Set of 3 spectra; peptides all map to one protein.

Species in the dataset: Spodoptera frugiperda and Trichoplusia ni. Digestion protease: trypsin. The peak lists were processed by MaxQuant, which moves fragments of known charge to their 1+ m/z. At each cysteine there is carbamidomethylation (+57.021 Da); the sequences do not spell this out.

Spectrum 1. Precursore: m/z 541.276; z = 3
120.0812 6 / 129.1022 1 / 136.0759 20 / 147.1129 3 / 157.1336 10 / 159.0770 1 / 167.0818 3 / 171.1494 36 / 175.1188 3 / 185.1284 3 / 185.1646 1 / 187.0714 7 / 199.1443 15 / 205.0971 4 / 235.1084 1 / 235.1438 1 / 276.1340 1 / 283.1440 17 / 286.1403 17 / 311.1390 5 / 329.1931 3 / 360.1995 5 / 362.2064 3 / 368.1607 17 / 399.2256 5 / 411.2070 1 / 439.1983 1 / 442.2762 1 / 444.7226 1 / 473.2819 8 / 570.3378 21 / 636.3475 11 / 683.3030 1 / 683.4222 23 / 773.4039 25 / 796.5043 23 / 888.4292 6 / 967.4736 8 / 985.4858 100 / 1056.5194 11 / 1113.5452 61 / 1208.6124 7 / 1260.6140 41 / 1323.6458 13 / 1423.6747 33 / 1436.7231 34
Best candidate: VVYFGAPDHYLGQR
Confidence in the match: 0.99
Peak assignments:
- 120.0812: immonium F
- 136.0759: immonium Y
- 171.1494: a(2)
- 175.1188: y(1)
- 199.1443: b(2)
- 205.0971: internal FG
- 276.1340: internal FGA
- 283.1440: internal YF-CO
- 311.1390: internal YF
- 360.1995: y(3)
- 362.2064: b(3)
- 368.1607: internal YFG
- 439.1983: internal YFGA
- 444.7226: y(7)^2
- 473.2819: y(4)
- 636.3475: y(5)
- 773.4039: y(6)
- 888.4292: y(7)
- 967.4736: y(8)-H2O
- 985.4858: y(8)
- 1056.5194: y(9)
- 1113.5452: y(10)
- 1260.6140: y(11)
- 1423.6747: y(12)

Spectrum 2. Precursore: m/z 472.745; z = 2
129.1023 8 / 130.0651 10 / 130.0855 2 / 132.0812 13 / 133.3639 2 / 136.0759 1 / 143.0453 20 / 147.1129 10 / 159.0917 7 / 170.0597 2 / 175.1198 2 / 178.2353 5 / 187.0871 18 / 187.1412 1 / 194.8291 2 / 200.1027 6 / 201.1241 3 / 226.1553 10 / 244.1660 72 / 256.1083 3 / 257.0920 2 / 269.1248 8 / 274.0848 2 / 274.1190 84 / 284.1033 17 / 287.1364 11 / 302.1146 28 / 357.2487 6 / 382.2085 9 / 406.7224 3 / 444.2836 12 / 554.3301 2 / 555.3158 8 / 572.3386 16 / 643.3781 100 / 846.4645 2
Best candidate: DWAQSLPK
Confidence in the match: 0.99
Peak assignments:
- 129.1023: y(1)-H2O
- 130.0855: y(1)-NH3
- 147.1129: y(1)
- 159.0917: immonium W
- 200.1027: internal AQ
- 201.1241: internal SL
- 226.1553: y(2)-H2O
- 244.1660: y(2)
- 269.1248: internal AQS-H2O
- 274.1190: a(2)
- 284.1033: b(2)-H2O
- 287.1364: internal AQS
- 302.1146: b(2)
- 357.2487: y(3)
- 406.7224: y(7)-NH3^2
- 444.2836: y(4)
- 554.3301: y(5)-H2O
- 555.3158: y(5)-NH3
- 572.3386: y(5)
- 643.3781: y(6)

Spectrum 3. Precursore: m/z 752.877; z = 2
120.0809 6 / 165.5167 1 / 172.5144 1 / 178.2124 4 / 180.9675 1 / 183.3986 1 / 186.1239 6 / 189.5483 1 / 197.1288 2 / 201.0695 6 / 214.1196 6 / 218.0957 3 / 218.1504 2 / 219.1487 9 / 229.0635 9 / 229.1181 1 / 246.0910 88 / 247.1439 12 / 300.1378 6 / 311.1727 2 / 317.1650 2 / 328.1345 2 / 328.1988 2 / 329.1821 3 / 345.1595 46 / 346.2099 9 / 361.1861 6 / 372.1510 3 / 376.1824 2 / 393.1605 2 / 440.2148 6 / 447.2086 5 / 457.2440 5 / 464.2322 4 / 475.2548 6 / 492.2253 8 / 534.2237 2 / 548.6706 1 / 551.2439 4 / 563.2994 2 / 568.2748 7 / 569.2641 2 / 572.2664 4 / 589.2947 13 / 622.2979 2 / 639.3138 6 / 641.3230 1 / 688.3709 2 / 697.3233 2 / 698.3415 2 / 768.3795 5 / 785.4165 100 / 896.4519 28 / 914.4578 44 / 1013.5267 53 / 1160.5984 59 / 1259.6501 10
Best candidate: MNVFVEPVNEQAK
Confidence in the match: 0.99
Peak assignments:
- 120.0809: immonium F
- 186.1239: internal NV-CO
- 197.1288: internal PV
- 214.1196: internal NV
- 218.0957: a(2)
- 218.1504: y(2)
- 219.1487: internal VF-CO
- 229.0635: b(2)-NH3
- 229.1181: internal VE
- 246.0910: b(2)
- 247.1439: internal VF
- 311.1727: internal PVN
- 317.1650: a(3)
- 328.1345: b(3)-NH3
- 328.1988: y(3)-H2O
- 329.1821: y(3)-NH3
- 345.1595: b(3)
- 346.2099: y(3)
- 361.1861: internal NVF
- 372.1510: internal NEQ
- 440.2148: internal EPVN
- 457.2440: y(4)-H2O
- 464.2322: a(4)
- 475.2548: y(4)
- 492.2253: b(4)
- 568.2748: internal PVNEQ
- 572.2664: y(5)-NH3
- 589.2947: y(5)
- 639.3138: internal PVNEQA
- 785.4165: y(7)
- 896.4519: y(8)-H2O
- 914.4578: y(8)
- 1013.5267: y(9)
- 1160.5984: y(10)

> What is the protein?
LOW QUALITY PROTEIN: laminin subunit alpha (LOC113499980, A0A7E5W722, Trichoplusia ni).